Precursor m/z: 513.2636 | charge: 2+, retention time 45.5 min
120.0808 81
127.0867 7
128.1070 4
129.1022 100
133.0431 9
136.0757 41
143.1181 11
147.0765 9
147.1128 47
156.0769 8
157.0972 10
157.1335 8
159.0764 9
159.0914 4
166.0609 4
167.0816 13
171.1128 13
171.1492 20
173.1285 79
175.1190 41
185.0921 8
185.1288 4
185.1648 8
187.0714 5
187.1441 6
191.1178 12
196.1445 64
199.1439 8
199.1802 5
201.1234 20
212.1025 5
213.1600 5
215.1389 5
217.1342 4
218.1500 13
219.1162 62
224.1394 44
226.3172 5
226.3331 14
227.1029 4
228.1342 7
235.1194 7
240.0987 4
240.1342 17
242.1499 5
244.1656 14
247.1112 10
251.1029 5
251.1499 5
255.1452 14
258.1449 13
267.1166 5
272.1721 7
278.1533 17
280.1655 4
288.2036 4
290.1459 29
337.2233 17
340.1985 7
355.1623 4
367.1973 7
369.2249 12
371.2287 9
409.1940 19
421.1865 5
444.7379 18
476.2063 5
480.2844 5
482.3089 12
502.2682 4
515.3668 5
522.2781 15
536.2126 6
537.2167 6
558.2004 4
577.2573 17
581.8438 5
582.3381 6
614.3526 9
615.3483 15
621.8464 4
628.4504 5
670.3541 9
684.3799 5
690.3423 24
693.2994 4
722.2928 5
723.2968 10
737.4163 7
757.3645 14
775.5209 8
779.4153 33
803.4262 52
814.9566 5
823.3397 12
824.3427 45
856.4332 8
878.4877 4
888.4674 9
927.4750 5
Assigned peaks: 147.1128 y1 +K | 278.1533 y2 +M | 409.1940 y3 +M | 522.2781 y4 +I | 779.4153 y7 +GTV | 878.4877 y8 +V | 247.1112 b2 +M(ox)V | 129.1022 y1-H2O | 240.1342 b3-CH4SO | 684.3799 b7-CH4SO | 219.1162 a2
Best match: M(ox)VGTVIMMK (good)
Calculated monoisotopic mass: 1024.5119 Da
Precursor mass error: +0.7 ppm
Explained intensity: 22%
Protein match: Visinin-like protein 1 (Vsnl1, P62762)
Order taken from the database: G3-V5

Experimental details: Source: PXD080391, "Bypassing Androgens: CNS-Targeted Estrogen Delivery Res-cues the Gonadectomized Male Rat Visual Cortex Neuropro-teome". Species: Rattus norvegicus. Experimental condition: strain: Brown Norway; material: visual cortex; treatment: orchiectomy. The protease used was trypsin. Data acquired on Orbitrap Exploris 480.